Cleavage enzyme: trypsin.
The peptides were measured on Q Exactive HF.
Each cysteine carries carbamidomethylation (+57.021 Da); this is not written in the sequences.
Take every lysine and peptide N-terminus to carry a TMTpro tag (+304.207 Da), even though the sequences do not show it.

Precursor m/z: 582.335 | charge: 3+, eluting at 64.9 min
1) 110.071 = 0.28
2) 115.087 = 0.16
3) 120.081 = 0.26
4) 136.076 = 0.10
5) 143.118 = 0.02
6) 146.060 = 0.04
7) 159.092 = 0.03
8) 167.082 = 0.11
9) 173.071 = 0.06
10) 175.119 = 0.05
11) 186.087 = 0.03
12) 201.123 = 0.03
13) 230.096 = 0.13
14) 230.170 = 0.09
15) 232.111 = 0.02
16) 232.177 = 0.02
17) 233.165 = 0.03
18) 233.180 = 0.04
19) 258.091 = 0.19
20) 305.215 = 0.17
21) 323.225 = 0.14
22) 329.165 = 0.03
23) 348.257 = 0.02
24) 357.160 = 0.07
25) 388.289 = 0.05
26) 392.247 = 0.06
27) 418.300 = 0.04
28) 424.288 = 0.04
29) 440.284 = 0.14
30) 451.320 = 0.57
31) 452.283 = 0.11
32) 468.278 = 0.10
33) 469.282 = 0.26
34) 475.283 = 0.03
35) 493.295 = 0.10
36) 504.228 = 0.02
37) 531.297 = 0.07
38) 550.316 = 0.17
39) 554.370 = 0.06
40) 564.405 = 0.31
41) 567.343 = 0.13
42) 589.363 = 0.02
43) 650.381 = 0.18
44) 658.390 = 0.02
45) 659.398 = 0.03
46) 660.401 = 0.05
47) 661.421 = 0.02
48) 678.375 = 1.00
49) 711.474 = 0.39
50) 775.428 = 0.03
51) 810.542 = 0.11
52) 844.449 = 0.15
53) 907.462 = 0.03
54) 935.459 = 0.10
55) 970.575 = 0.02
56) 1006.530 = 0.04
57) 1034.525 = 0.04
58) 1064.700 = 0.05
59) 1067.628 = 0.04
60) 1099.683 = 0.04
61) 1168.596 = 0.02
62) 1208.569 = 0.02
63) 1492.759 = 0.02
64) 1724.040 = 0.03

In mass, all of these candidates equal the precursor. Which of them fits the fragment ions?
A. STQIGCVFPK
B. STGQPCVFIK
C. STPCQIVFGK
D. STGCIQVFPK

Answer: B (STGQPCVFIK). Matched b and y fragment ions: 3 for A, 13 for B, 3 for C and 4 for D.

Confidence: confident
Explained peaks:
120.081  immonium F
186.087  int GQ
230.096  int PC-CO
258.091  int PC
305.215  intact tag
357.160  int PCV
392.247  b1
451.320  y1
475.283  b2-H2O
493.295  b2
504.228  int PCVF
550.316  b3
564.405  y2
650.381  a4
678.375  b4
711.474  y3
775.428  b5
810.542  y4
907.462  a6
935.459  b6
970.575  y5
1006.530  a7
1034.525  b7
1067.628  y6